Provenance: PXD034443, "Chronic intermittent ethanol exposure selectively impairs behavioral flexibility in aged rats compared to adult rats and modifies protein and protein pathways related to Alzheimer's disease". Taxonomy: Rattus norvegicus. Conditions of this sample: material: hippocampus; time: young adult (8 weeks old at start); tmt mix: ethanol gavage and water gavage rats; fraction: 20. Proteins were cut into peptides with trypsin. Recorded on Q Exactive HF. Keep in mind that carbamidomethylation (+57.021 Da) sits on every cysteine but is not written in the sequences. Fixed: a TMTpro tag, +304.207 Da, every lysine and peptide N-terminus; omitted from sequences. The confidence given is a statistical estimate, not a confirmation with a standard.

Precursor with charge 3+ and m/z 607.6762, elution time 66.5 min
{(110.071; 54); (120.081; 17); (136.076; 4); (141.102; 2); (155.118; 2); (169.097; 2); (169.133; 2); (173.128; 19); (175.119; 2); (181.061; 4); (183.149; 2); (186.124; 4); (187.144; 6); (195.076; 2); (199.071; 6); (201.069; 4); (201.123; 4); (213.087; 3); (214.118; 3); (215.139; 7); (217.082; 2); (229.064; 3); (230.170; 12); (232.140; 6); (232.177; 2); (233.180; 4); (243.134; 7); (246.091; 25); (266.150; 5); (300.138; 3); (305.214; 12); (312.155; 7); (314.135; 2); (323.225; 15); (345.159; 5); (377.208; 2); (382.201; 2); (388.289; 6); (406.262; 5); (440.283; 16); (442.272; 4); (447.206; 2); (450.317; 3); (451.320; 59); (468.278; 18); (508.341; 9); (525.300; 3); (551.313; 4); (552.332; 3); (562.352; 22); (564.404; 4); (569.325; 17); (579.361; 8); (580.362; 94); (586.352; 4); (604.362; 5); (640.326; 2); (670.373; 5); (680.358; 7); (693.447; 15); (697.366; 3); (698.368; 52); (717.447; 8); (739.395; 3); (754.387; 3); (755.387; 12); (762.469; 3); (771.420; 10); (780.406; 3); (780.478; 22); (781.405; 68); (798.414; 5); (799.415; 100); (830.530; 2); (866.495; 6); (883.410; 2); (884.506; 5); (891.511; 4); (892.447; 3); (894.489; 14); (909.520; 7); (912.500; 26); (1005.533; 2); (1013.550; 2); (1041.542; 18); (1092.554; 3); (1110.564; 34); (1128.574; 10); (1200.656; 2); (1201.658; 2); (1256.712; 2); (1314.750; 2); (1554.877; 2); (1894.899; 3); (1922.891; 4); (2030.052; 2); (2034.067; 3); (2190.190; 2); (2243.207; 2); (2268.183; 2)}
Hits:
1. YTETLESIEK (confidence 0.99)
Calculated mass: 1820.0064 Da
Mass error: +0.2 ppm
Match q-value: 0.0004
From protein: Vav guanine nucleotide exchange factor 3 (Vav3, F1LWB1)
Position in protein: 207-216
Organism: Rattus norvegicus
Observed mass: 1820.007 Da
Stretches of unproven order: none
Fragment matches:
imm Y	136.076
SI-CO internal	173.128
TL-CO internal	187.144
ES-H2O internal	199.071
SI internal	201.123
TL internal	215.139
ES internal	217.082
LE internal	243.134
tag ion	305.214
a1	440.283
y1	451.320
b1	468.278
b2-H2O	551.313
y2-H2O	562.352
b2	569.325
y2	580.362
a3	670.373
b3-H2O	680.358
y3	693.447
b3	698.368
y4-H2O	762.469
a4	771.420
y4	780.478
b4-H2O	781.405
b4	799.415
a5	884.506
y5-H2O	891.511
b5-H2O	894.489
y5	909.520
b5	912.500
a6	1013.550
b6	1041.542
b7-H2O	1110.564
b7	1128.574